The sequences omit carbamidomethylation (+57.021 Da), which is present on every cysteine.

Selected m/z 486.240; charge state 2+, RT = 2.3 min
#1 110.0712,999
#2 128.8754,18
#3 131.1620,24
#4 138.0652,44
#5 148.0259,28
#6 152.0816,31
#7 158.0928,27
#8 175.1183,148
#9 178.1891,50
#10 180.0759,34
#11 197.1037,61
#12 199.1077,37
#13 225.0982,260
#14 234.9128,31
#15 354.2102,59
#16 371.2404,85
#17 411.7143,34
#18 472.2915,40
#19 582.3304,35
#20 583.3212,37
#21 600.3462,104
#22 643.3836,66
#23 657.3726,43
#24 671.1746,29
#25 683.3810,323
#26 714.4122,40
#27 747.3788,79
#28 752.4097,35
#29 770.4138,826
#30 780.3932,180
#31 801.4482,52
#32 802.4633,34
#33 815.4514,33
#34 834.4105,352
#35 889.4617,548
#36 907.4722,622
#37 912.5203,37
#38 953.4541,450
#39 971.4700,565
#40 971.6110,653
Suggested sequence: HSM(+15.99)QTPVR (99%)
Elemental formula: C39H66N14O13S; Calculated monoisotopic mass: 970.4654 Da; Measured neutral mass: 970.465 Da
Annotated peaks:
m/z 110.0712: imm H
m/z 158.0928: y1-NH3+
m/z 175.1183: y1+
m/z 197.1037: a2+
m/z 225.0982: b2+
m/z 354.2102: y3-NH3+
m/z 371.2404: y3+
m/z 472.2915: y4+
m/z 582.3304: y5-H2O+
m/z 583.3212: y5-NH3+
m/z 600.3462: y5+
m/z 683.3810: y6-CH4SO+
m/z 747.3788: y6+
m/z 770.4138: y7-CH4SO+
m/z 834.4105: y7+
m/z 971.4700: precursor+

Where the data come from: Cleavage enzyme: trypsin. Data acquired on Orbitrap Fusion Lumos.